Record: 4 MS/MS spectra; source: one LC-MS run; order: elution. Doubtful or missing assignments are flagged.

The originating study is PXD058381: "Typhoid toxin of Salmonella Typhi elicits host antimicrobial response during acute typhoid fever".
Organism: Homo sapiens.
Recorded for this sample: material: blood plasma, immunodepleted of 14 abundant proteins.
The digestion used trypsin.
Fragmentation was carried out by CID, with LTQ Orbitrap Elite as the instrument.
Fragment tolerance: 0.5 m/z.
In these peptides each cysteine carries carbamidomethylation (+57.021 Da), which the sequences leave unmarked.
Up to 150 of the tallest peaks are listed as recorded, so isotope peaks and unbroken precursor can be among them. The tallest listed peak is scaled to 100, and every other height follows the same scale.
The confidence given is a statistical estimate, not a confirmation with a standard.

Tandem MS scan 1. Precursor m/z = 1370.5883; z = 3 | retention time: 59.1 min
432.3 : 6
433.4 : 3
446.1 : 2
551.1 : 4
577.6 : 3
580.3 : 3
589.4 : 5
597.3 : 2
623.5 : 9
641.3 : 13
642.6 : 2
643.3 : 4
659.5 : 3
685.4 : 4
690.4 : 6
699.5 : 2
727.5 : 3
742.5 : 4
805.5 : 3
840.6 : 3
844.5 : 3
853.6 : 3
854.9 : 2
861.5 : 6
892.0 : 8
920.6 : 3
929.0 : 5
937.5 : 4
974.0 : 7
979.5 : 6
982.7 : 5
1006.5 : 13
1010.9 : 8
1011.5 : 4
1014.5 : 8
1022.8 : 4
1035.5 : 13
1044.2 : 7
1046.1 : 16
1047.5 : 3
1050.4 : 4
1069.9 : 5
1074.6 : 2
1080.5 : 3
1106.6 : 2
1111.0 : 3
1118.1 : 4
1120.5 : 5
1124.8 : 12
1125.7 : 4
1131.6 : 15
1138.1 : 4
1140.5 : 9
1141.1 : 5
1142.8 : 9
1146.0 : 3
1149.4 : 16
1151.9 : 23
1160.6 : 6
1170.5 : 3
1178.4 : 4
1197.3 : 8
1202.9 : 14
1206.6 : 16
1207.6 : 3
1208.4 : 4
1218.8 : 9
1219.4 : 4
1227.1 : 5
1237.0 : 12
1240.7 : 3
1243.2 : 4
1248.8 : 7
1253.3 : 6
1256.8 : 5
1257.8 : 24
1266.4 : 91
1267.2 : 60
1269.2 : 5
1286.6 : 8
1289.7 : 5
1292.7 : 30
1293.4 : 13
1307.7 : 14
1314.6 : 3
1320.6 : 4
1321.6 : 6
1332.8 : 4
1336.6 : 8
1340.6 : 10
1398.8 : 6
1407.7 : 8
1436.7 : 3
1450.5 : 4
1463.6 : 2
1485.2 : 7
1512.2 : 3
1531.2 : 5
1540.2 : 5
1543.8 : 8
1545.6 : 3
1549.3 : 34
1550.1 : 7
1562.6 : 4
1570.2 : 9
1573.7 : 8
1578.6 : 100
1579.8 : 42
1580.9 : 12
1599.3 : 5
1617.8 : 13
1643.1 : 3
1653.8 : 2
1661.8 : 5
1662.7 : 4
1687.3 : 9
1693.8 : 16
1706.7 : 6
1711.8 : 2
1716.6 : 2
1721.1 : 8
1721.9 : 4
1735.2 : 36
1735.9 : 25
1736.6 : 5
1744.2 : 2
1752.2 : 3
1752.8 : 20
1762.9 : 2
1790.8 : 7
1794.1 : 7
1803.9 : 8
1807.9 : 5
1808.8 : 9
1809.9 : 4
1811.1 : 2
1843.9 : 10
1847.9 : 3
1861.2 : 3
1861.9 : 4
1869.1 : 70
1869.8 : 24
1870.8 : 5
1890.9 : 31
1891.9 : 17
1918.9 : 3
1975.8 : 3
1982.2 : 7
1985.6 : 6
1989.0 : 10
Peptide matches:
#1 FSPATHPSEGLEENYCRN(+0.98)PDNDPQGPWCYTTDPEK (weak, 45%)
#2 FSPATHPSEGLEENYCRNPDNDPQ(+0.98)GPWCYTTDPEK (very weak, 15%)
#3 FSPATHPSEGLEENYCRNPDN(+0.98)DPQGPWCYTTDPEK (very weak, 15%)
#4 FSPATHPSEGLEEN(+0.98)YCRNPDNDPQGPWCYTTDPEK (very weak, 5%)
Annotated peaks under the best match: y13 = 1578.6; b22 2+ = 1266.4; b32 2+ = 1869.1; y13 13C = 1579.8; y29 2+ = 1735.2; b27 2+ = 1549.3; y33 3+ = 1292.7; b22-H2O 2+ = 1257.8; b20 2+ = 1151.9; y14 = 1693.8; b18 2+ = 1046.1; y30 3+ = 1202.9; y21 2+ = 1307.7; b6 = 641.3; y28 3+ or b11 = 1124.8; y17 2+ = 1010.9; y11-NH3 = 1336.6; y6 = 690.4; y15 = 1807.9; y5 = 589.4; b10 = 1011.5; b17 = 1975.8; y19 2+ = 1146.0; b11-H2O = 1106.6; y12-H2O = 1463.6

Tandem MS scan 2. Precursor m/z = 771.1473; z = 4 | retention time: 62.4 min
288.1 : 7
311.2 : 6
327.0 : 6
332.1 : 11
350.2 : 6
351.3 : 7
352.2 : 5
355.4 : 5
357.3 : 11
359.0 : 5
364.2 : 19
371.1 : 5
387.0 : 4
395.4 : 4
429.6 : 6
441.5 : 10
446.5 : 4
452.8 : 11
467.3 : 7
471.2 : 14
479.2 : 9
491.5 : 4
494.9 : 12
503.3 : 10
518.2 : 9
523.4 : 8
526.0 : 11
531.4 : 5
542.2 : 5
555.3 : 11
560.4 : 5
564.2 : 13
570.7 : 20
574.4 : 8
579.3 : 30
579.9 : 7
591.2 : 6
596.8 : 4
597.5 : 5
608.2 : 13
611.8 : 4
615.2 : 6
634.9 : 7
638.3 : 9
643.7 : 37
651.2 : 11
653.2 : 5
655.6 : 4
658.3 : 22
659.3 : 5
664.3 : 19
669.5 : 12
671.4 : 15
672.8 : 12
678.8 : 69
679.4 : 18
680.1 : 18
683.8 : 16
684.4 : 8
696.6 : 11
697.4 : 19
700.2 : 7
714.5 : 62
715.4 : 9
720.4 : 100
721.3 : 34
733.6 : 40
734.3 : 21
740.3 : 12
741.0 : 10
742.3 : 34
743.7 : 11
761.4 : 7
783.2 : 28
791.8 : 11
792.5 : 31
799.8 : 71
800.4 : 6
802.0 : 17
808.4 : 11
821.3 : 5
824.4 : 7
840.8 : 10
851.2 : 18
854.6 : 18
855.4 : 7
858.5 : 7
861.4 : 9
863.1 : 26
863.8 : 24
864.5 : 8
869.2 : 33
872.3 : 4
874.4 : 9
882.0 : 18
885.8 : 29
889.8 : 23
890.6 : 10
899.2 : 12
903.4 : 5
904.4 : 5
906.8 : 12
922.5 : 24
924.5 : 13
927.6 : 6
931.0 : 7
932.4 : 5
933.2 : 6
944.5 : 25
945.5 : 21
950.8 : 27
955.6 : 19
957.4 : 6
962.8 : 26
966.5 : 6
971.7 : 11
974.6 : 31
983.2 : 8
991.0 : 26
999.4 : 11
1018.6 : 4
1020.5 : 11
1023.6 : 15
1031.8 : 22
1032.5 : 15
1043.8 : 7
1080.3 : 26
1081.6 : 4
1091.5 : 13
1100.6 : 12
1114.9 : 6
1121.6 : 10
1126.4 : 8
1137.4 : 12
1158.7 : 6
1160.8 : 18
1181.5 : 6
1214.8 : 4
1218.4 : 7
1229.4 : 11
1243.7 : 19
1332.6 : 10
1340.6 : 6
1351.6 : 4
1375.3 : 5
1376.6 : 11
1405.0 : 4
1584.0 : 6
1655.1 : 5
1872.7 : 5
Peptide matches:
#1 IHILPSM(+15.99)NPDGYEVAAAQGPNKPGYLVGR selected as M+1 (strong, 85%)
Calculated monoisotopic mass: 3079.5549 Da; Residues the ladder does not order: I1-I3, S6-M7, D10-Y12, A17-Q18, P20-K22, G24-V27, G28-R29
Annotated peaks: y21 3+ = 720.4; y16 2+ = 799.8; y13 2+ = 678.8; y14 2+ = 714.5; b13 2+ = 742.3; y25 3+ = 869.2; y11 2+ = 579.3; b27 3+ = 950.8; b16 2+ = 863.1; b19 2+ = 991.0; b18 2+ = 962.8; y21 2+ = 1080.3; b8 = 922.5; y17 2+ = 863.8; y20 2+ = 1031.8; b3 = 364.2; y6 = 664.3; b22 2+ = 1160.8; y10 = 1100.6; y26 3+ = 906.8; y22 2+ = 1137.4; b14 2+ = 791.8; b7 = 808.4; b5 = 574.4; y7 = 761.4; b8-H2O = 904.4

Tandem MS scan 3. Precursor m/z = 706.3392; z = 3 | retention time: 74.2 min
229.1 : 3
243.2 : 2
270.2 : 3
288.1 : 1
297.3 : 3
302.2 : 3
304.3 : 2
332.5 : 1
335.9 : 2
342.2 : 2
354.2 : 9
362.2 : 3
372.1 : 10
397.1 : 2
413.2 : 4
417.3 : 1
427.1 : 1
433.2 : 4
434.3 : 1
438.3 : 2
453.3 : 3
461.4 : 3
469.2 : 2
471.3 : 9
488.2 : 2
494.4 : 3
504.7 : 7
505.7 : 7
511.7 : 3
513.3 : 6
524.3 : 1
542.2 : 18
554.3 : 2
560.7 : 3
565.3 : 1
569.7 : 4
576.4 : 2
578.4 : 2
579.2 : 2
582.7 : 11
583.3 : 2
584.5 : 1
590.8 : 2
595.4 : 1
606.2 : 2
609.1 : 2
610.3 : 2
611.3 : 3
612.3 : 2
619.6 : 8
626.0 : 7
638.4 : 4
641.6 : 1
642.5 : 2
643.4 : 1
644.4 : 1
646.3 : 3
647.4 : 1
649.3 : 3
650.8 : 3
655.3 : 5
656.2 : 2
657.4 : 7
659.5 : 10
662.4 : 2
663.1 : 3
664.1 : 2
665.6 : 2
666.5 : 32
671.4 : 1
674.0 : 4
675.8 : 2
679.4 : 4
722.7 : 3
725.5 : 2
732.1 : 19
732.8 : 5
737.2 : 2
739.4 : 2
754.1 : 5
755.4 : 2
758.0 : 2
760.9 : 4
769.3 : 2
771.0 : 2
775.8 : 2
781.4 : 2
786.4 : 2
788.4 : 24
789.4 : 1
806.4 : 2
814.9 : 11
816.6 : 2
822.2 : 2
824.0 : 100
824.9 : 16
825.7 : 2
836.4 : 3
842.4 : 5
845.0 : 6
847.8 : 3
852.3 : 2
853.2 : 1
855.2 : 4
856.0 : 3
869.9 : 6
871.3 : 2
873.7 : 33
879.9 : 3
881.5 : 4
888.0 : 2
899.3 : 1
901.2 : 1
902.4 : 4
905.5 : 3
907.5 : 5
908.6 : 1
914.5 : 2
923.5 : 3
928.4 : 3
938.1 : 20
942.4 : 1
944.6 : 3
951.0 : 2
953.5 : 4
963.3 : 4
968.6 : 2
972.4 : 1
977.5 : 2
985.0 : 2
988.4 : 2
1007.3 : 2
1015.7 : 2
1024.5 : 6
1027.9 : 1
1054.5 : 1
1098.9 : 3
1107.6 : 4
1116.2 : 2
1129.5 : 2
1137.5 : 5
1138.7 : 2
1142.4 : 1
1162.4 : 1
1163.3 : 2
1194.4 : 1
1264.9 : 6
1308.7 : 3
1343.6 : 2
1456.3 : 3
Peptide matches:
#1 (+27.99)-ITEVALMGHLSCDTKEER (strong, 85%)
Calculated monoisotopic mass: 2115.9929 Da; Error: +1.4 ppm; Residues the ladder does not order: G8-H9, S11-D13, T14-K15, E17-R18
Annotated peaks: y14 2+ = 824.0; y15 2+ = 873.7; y11 2+ = 666.5; y13 2+ = 788.4; y16 2+ = 938.1; y12 2+ = 732.1; b5 = 542.2; y15 3+ = 582.7; y14-H2O 2+ = 814.9; b3 = 372.1; y17 3+ = 659.5; b4 = 471.3; b3-H2O = 354.2; y8 = 1024.5; y9 = 1137.5; b16 2+ = 907.5; b6 = 655.3; y3 = 433.2; y5 = 662.4; y17 2+ = 988.4; b6 13C = 656.2; y3 13C = 434.3

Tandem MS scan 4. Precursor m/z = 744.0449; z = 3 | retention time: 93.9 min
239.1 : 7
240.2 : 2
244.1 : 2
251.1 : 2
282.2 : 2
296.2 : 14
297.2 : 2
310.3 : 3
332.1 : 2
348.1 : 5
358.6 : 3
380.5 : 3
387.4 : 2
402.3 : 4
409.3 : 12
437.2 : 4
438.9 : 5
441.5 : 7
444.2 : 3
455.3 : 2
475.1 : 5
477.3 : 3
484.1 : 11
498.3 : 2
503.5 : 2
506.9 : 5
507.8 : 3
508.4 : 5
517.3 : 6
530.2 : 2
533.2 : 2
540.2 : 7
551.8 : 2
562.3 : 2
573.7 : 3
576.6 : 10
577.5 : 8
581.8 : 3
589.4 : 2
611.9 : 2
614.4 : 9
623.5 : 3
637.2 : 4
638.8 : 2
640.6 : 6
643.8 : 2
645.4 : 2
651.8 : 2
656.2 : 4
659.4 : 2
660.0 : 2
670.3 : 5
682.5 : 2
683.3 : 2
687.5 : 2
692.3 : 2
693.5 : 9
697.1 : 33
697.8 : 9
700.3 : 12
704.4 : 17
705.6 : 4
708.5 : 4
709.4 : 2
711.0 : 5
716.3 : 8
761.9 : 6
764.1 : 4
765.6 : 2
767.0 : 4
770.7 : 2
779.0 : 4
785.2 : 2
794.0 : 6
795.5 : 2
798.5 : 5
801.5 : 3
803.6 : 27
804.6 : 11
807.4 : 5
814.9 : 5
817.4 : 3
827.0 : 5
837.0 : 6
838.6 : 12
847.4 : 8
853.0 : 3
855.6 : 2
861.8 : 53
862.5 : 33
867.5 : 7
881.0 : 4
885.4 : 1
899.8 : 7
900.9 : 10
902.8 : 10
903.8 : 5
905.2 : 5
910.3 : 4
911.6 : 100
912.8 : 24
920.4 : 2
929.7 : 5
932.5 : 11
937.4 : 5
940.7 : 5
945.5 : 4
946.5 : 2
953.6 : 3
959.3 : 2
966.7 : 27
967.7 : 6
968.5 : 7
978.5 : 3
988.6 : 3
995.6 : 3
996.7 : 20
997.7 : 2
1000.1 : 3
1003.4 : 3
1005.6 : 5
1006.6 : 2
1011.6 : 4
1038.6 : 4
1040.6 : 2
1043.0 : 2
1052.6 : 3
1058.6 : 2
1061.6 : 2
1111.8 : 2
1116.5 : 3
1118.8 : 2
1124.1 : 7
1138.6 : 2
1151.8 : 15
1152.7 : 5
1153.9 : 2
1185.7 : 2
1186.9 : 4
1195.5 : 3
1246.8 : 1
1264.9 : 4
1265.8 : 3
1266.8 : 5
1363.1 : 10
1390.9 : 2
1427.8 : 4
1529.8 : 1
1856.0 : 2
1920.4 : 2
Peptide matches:
#1 (+27.99)-LPGIVAEGRDDLYVSDAFHK (strong, 85%)
Calculated monoisotopic mass: 2229.1066 Da; Error: +2.8 ppm; Residues the ladder does not order: A6-E7, G8-D11, S15-A17, F18-K20
Annotated peaks: y16 2+ = 911.6; y15 2+ = 861.8; y19 3+ = 697.1; y7 = 803.6; y8 = 966.7; y18 2+ = 996.7; y6 = 704.4; b11 = 1151.8; b3 = 296.2; b4 = 409.3; y7 13C = 804.6; y8 2+ = 484.1; y16-H2O 2+ = 902.8; b11 2+ = 576.6; b17 2+ = 900.9; y8 13C = 967.7; b11 13C = 1152.7; b5 = 508.4; b7 = 708.5; y7 2+ = 402.3; b13 = 1427.8; b14 2+ = 764.1; b7 13C = 709.4